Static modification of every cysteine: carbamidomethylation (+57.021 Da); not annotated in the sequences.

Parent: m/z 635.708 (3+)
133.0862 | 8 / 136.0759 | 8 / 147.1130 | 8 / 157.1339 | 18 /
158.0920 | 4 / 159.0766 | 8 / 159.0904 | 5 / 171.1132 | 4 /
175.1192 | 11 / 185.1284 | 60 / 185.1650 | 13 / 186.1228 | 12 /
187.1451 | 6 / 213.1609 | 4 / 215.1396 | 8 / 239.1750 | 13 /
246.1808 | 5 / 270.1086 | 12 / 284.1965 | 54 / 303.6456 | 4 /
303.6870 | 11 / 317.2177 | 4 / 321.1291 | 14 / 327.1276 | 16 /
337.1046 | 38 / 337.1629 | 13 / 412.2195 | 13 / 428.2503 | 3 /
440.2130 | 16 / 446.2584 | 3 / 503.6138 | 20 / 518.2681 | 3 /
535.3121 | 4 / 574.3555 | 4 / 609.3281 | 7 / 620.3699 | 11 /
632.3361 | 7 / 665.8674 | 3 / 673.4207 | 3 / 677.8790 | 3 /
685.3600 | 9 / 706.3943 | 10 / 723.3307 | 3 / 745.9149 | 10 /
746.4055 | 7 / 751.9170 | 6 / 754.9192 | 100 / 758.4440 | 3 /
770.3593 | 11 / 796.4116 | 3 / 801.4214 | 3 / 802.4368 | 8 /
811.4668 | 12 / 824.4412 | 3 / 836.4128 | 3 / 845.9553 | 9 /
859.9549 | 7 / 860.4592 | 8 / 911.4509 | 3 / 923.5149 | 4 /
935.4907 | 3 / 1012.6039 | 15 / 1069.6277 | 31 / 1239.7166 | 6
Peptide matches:
1. IAVLPGDGIGPEIVKEAVK - 99%
PTMs: none | Chemical formula: C87H149N21O26 | Intensity explained: 59% | Bond coverage: 14 of 18 | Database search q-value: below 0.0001 | From protein: 3-isopropylmalate dehydrogenase (leuB, A0A1R1JJ01) | Location: 3-21 | Observed mass: 1904.102 Da
Interpreted peaks: y15(2+) 754.9192, b2 185.1284, b3 284.1965, y10 1069.6277, a2 157.1339, internal PGDGI 440.2130, internal PGDG 327.1276, y9 1012.6039, internal VL-28 185.1650, y16(2+) 811.4668, internal PGD 270.1086, y12(2+) 620.3699, y14(2+) 706.3943, y15-18(2+) 745.9149, y1 147.1130, y15-17(2+) 746.4055, y12 1239.7166, y2 246.1808, internal VL 213.1609, y3 317.2177, y10(2+) 535.3121, internal AV 171.1132, y5 574.3555, y4-18 428.2503, y13(2+) 677.8790, y6 673.4207, y4 446.2584

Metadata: Species of origin: Burkholderia sp. H5.7(2011). Sample details: strain: SRS-46; genome: SAMN08567954; material: cells; treatment: uranyl nitrate; dose: 1000 µM uranium; time: 1 day; medium: 4 M medium with 0.04% yeast extract. The digestion used trypsin. Instrument of acquisition: Q Exactive.